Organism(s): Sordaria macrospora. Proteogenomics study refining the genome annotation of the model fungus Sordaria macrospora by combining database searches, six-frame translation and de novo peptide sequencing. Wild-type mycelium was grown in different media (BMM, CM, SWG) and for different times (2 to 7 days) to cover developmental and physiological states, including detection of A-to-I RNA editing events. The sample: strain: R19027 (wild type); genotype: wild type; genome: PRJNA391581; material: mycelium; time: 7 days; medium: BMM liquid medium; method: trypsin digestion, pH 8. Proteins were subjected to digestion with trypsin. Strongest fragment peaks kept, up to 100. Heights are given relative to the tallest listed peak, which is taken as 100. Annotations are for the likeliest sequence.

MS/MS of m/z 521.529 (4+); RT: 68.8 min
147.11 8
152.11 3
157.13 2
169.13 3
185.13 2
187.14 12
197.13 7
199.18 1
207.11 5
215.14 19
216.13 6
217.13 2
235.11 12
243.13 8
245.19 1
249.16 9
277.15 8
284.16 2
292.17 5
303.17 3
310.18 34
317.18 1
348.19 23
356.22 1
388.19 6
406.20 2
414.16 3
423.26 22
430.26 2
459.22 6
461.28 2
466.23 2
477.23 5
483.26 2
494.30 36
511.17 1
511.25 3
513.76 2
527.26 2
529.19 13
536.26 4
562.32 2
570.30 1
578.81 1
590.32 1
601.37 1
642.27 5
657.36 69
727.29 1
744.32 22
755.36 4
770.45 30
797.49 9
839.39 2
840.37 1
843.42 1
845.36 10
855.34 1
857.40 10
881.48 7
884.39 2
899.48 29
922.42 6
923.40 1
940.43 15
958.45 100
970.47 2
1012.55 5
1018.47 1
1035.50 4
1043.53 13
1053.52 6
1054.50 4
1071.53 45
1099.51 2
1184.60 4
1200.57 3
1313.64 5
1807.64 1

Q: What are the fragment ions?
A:
310.18  y2 +YK
423.26  y3 +L
494.30  y4 +A
657.36  y5 +Y
770.45  y6 +I
899.48  y7 +E
215.14  b2 +LT
430.26  b4 +SK
843.42  b8
958.45  b9 +D
1071.53  b10 +L
536.26  b10^2
1313.64  b12 +LE
292.17  y2-18
881.48  y7-18
197.13  b2-18
284.16  b3-18
940.43  b9-18
1053.52  b10-18
1054.50  b10-17
527.26  b10-18^2
187.14  a2
1043.53  a10
157.13  internal-AL-28
185.13  internal-AL
207.11  internal-YA-28
216.13  internal-SK
235.11  internal-YA
243.13  internal-LE
249.16  internal-IY-28
277.15  internal-IY
317.18  internal-TSK
348.19  internal-IYA
356.22  internal-LLE
388.19  internal-EIY-18
406.20  internal-EIY
414.16  internal-PSND
461.28  internal-IYAL
477.23  internal-EIYA
511.25  internal-YALY
529.19  internal-PSNDD
642.27  internal-PSNDDL

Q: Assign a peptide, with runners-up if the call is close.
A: LTSKPSNDDLLEIYALYK (confidence 0.99)

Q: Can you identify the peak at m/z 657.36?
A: That peak, m/z 657.36, is y5: the last 5 residues (YALYK), charge 1+.

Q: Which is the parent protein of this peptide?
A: ACB domain-containing protein (SMACR_01001, A0A8S8ZKQ8), residues 15 to 32.

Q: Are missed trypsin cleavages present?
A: None were missed.